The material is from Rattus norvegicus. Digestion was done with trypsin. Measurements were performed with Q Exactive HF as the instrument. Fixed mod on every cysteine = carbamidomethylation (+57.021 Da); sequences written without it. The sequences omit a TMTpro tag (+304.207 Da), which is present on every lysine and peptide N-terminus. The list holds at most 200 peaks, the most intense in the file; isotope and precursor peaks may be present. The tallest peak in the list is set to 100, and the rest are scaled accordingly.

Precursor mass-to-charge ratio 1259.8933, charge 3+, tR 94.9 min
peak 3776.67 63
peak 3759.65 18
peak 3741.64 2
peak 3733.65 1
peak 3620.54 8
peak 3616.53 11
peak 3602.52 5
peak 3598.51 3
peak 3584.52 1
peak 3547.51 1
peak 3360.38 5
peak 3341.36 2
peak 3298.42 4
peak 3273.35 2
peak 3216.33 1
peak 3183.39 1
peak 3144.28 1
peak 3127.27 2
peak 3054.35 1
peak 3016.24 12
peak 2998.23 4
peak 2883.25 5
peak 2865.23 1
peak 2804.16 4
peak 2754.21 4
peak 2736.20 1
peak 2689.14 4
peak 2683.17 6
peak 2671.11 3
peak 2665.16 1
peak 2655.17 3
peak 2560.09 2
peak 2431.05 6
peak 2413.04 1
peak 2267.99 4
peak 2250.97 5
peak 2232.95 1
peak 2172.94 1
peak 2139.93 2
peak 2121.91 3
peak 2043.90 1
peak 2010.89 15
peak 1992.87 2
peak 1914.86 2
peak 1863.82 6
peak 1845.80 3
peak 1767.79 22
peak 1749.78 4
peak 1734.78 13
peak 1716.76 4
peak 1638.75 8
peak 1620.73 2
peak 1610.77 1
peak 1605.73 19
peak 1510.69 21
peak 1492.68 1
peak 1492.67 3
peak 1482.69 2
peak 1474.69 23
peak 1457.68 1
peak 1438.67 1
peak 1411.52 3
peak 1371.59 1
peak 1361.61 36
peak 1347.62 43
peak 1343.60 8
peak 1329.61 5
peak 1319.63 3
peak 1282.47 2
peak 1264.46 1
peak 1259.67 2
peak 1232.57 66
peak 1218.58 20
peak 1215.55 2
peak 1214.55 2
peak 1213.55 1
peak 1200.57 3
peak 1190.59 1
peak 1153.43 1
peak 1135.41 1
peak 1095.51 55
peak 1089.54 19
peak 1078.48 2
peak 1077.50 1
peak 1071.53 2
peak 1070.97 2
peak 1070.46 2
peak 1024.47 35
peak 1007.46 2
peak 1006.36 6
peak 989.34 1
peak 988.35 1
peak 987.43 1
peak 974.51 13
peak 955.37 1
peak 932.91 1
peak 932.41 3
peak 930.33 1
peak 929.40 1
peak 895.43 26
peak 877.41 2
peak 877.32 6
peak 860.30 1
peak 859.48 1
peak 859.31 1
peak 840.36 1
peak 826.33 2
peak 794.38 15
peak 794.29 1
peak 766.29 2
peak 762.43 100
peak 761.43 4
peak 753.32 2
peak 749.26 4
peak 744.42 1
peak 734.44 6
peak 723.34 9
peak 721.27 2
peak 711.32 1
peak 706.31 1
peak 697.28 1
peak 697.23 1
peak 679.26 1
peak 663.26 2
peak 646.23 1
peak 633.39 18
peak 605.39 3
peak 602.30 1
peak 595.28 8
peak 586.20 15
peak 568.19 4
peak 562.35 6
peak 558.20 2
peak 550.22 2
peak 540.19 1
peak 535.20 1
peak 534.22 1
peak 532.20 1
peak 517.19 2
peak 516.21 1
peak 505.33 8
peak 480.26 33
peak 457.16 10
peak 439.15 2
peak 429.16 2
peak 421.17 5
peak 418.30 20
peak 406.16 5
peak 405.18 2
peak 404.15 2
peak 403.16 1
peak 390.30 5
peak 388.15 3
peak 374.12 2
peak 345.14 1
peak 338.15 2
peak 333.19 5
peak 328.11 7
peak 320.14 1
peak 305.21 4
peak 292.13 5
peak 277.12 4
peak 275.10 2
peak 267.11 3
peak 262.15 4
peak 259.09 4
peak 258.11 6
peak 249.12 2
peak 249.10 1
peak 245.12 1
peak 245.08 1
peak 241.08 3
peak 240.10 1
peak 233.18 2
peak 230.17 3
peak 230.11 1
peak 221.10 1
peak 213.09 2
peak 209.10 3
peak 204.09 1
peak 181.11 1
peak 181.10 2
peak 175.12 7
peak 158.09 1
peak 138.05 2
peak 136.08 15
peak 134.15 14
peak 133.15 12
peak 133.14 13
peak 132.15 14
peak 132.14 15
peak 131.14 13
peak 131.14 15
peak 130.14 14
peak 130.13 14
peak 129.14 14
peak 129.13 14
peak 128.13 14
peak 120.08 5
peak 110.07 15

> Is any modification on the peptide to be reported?
No, none to report.

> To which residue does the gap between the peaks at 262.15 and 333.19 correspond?
A difference of 71.04 is observed; it matches alanine (A), residue mass 71.04.

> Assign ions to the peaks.
y1 +R: 175.12
y2 +S: 262.15
y3 +A: 333.19
y4 +F: 480.26
y5 +D: 595.28
y6 +Q: 723.34
y7 +A: 794.38
y8 +T: 895.43
y9 +E: 1024.47
y10 +A: 1095.51
y11 +H: 1232.57
y12 +E: 1361.61
y13 +L: 1474.69
y14 +M: 1605.73
y15 +E: 1734.78
y16 +E: 1863.82
y16^2: 932.41
y17 +F: 2010.89
y18 +E: 2139.93
y18^2: 1070.46
y19 +Q: 2267.99
y20 +Y: 2431.05
y21 +E: 2560.09
y22 +E: 2689.14
y23 +D: 2804.16
y25 +PD: 3016.24
y27 +AE: 3216.33
y28 +G: 3273.35
y29 +S: 3360.38
b1 +L: 418.30
b2 +S: 505.33
b3 +G: 562.35
b4 +A: 633.39
b5 +E: 762.43
b6 +P: 859.48
b7 +D: 974.51
b8 +D: 1089.54
b9 +E: 1218.58
b10 +E: 1347.62
b11 +Y: 1510.69
b12 +Q: 1638.75
b13 +E: 1767.79
b14 +F: 1914.86
b15 +E: 2043.90
b16 +E: 2172.94
b20: 2683.17
b21 +A: 2754.21
b22 +E: 2883.25
b25 +TAQ: 3183.39
b26 +D: 3298.42
y1-17: 158.09
y2-17: 245.12
y6-17: 706.31
y8-18: 877.41
y10-18: 1077.50
y10-17: 1078.48
y11-18: 1214.55
y12-18: 1343.60
y13-17: 1457.68
y15-18: 1716.76
y16-18: 1845.80
y17-18: 1992.87
y18-18: 2121.91
y19-17: 2250.97
y20-18: 2413.04
y22-18: 2671.11
y25-18: 2998.23
y26-18: 3127.27
b5-18: 744.42
b8-18: 1071.53
b9-18: 1200.57
b10-18: 1329.61
b11-18: 1492.68
b12-18: 1620.73
b13-18: 1749.78
b20-18: 2665.16
b21-18: 2736.20
b22-18: 2865.23
a1: 390.30
a4: 605.39
a5: 734.44
a9: 1190.59
a10: 1319.63
a11: 1482.69
a20: 2655.17
internal HA-28: 181.11
internal HA: 209.10
internal PD: 213.09
internal QE-28: 230.11
internal QE-18: 240.10
internal EE-18: 241.08
internal DE: 245.08
internal EH-18: 249.10
internal EF-28: 249.12
internal QE: 258.11
internal EE: 259.09
internal EH: 267.11
internal EF: 277.12
internal YQ: 292.13
internal EHA-18: 320.14
internal PDD: 328.11
internal EHA: 338.15
internal SGAE: 345.14
internal DEE: 374.12
internal EFE-18: 388.15
internal EYQ-18: 403.16
internal QEF: 405.18
internal EFE: 406.16
internal EYQ: 421.17
internal EPDD: 457.16
internal QEFE: 534.22
internal EFEE: 535.20
internal EEYQ: 550.22
internal PDDEE: 586.20
internal PDDEEY: 749.26
immonium H: 110.07
immonium F: 120.08
immonium Y: 136.08
intact tag: 305.21
reporter ion: 128.13
reporter ion: 129.13
reporter ion: 129.14
reporter ion: 130.13
reporter ion: 130.14
reporter ion: 131.14
reporter ion: 131.14
reporter ion: 132.14
reporter ion: 132.15
reporter ion: 133.14
reporter ion: 133.15
reporter ion: 134.15
y16^2 iso1: 932.91
y18^2 iso1: 1070.97
y11-18 iso1: 1215.55

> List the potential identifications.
{"LSGAEPDDEEYQEFEEMLEHAETAQDFASR": "99%"}

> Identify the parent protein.
Vacuole membrane protein 1 (Vmp1, Q91ZQ0), residues 214 to 243.

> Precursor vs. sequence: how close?
By calculation the m/z is 1259.8938, which means an error of -0.4 ppm.

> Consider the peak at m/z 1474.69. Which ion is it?
m/z 1474.69 is identified as y13, representing the last 13 residues (LEHAETAQDFASR), charge 1+.

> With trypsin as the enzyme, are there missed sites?
None present.